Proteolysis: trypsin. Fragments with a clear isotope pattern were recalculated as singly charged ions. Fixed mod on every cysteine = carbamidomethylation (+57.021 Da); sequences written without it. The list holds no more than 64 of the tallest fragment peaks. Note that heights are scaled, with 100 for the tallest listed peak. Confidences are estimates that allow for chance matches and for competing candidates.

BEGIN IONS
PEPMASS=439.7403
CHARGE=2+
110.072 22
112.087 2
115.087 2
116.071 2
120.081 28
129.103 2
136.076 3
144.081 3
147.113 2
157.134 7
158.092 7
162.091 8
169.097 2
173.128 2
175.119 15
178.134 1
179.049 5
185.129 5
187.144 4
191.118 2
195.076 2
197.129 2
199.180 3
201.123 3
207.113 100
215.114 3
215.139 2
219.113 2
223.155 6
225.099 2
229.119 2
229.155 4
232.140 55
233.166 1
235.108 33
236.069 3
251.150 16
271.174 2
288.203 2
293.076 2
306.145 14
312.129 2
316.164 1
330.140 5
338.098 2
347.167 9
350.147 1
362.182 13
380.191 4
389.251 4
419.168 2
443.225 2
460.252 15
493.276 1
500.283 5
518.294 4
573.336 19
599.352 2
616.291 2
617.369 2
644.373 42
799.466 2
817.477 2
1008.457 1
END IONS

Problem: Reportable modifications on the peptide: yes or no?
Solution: No reportable modification.

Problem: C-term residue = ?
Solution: Arginine [R].

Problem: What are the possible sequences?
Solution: SFALIDGR
Confidence: near certain

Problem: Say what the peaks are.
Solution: a(2) = 207.113 | y(2) = 232.140 | y(6) = 644.373 | b(2) = 235.108 | imm. F = 120.081 | y(5) = 573.336 | y(4) = 460.252 | y(1) = 175.119 | b(3) = 306.145 | y(3) = 347.167 | internal AL-CO = 157.134 | y(1)-NH3 = 158.092 | internal AL = 185.129 | y(3)-NH3 = 330.140 | y(2)-NH3 = 215.114 | internal ID-CO = 201.123 | internal FA = 219.113 | internal FA-CO = 191.118 | imm. R-NH3 = 112.087 | y(4)-NH3 = 443.225 | internal ID = 229.119

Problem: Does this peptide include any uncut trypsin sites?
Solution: No site was missed.

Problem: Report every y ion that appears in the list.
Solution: y1, y2, y3, y4, y5 and y6.

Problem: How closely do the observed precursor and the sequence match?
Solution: The mass error is +0.3 ppm, as the calculated m/z is 439.7402.